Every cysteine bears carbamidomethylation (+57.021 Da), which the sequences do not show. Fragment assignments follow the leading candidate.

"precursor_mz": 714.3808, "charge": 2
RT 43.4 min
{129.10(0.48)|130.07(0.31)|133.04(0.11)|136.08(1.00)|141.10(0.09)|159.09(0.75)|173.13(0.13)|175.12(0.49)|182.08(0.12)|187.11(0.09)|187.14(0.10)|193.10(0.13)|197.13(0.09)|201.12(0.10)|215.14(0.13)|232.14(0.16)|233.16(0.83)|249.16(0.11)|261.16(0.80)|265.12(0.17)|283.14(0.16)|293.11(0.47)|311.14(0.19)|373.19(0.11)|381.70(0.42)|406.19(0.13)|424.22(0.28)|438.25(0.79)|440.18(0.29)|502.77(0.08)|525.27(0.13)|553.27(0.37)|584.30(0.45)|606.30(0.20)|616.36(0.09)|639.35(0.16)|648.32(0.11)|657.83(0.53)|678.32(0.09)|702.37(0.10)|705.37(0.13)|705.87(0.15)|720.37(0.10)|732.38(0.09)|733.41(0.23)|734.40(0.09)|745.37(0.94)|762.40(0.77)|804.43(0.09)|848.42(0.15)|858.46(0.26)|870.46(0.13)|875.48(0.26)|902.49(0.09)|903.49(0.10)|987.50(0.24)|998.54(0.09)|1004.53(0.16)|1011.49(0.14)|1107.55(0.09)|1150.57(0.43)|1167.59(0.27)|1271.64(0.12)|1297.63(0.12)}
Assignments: 261.16 y2; 648.32 y5; 875.48 y7; 438.25 y7 2+; 293.11 b2; 406.19 b3; 553.27 b4; 1011.49 b8; 1167.59 b9; 584.30 b9 2+; 129.10 y1-H2O; 858.46 y7-NH3; 762.40 b6-H2O; 381.70 b6-H2O 2+; 1150.57 b9-NH3; 265.12 a2; 525.27 a4; 705.37 precursor-H2O 2+; 705.87 precursor-NH3 2+; 424.22 internal YLF; 133.04 imm C(cam); 136.08 imm Y
Best match: EYLFKVCARNK
Reliability: probable, 90%
Calculated monoisotopic mass: 1426.7391 Da | Backbone bonds with an ion: 6 of 10 | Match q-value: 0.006

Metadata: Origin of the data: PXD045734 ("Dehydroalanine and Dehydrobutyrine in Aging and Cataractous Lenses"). organism=Homo sapiens. The peptides result from digestion with trypsin. Instrument: Q Exactive (fragmentation by HCD).